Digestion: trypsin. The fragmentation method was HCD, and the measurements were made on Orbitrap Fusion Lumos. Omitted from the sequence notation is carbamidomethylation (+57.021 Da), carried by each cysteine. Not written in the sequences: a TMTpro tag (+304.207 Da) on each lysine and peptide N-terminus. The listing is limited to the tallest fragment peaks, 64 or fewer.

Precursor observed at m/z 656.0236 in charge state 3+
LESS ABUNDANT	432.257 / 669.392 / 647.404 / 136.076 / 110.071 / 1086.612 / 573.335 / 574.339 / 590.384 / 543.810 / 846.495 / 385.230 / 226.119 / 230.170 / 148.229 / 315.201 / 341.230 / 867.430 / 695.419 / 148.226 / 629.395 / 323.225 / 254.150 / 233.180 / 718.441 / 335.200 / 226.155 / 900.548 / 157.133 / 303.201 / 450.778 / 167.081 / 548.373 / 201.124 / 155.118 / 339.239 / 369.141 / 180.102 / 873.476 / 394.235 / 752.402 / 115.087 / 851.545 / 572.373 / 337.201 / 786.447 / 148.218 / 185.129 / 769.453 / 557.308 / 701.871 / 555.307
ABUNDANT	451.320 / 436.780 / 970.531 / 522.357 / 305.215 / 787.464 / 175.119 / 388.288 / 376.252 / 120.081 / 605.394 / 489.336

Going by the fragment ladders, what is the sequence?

The precursor's neutral mass is 1965.049 Da, given m/z 656.0236 and charge 3+.

y ladder from the C-terminus, baseline water + proton = 19.018:
y1 451.320: +432.302 = K(+304.21)
y2 522.357: +71.037 = A
y3 669.392: +147.035 = M(+15.99)
End of the y ladder to MH+: 1296.66 = residues not identified by this step

The b ladder begins at 1.007 (a proton) and is read from the N-terminus:
b1 376.252: +375.245 = A with the terminal +304.21
b2 489.336: +113.084 = L/I
b3 590.384: +101.048 = T
b4 647.404: +57.020 = G
b5 718.441: +71.037 = A

Given the precursor mass, the b ion at 718.441 and the y ion at 669.392 break bonds that are 579.23 apart: residues not identified by this step

What the steps support is ALTGA(579.23 Da)M(+15.99)AK; they leave the rest open. Any L could be I.

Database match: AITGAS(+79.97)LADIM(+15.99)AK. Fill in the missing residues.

579.23 Da is S(+79.97)LADI, whose residues add up to 579.231.
Calculated mass 1965.050 Da; observed 1965.049 Da.

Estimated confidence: confident
Peak annotations: 303.201: y3-CH4SO 2+; 305.215: whole tag; 335.200: y3 2+; 376.252: b1; 451.320: y1; 489.336: b2; 522.357: y2; 572.373: b3-H2O; 590.384: b3; 605.394: y3-CH4SO; 629.395: b4-H2O; 647.404: b4; 669.392: y3; 718.441: b5; 787.464: b6-H3PO4; 867.430: b6-H2O; 900.548: b7-H3PO4; 1086.612: b9-H3PO4